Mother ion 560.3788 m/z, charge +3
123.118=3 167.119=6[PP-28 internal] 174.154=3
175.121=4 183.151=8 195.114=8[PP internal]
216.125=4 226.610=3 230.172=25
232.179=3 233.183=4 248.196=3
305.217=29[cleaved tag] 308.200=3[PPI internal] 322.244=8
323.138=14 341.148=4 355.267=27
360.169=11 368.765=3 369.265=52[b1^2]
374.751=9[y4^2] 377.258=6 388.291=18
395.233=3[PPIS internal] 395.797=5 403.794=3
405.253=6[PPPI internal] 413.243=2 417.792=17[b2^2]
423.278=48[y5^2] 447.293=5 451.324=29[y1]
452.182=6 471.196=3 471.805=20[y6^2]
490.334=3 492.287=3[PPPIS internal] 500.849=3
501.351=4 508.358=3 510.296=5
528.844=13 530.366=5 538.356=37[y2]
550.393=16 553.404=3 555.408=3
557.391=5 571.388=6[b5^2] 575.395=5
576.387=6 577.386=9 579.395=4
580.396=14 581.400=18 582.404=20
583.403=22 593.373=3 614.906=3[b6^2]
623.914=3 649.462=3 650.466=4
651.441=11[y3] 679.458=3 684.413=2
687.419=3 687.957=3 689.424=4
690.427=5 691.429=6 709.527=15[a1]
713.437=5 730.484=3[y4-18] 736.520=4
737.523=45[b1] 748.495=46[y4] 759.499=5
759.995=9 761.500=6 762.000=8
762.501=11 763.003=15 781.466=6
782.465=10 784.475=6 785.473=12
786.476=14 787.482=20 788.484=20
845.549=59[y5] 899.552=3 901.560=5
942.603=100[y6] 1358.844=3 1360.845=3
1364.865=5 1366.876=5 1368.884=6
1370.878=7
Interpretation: (tmtpro)-K(tmtpro)PPPISK(tmtpro) - 0.99
Mods: a TMTpro tag on the N-terminus, a TMTpro tag on K1 and a TMTpro tag on K7
Chemical formula: C60[13C]21H138N12[15N]6O18
Calculated monoisotopic mass: 1678.0963 Da
Mass error: +10.9 ppm
Measured neutral mass: 1678.115 Da
Stretches of unproven order: none

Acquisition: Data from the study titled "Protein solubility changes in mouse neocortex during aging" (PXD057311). The sample under study is from Mus musculus. The peptides come from proteins digested with trypsin. Spectra were acquired by HCD fragmentation; the instrument was Orbitrap Exploris 480.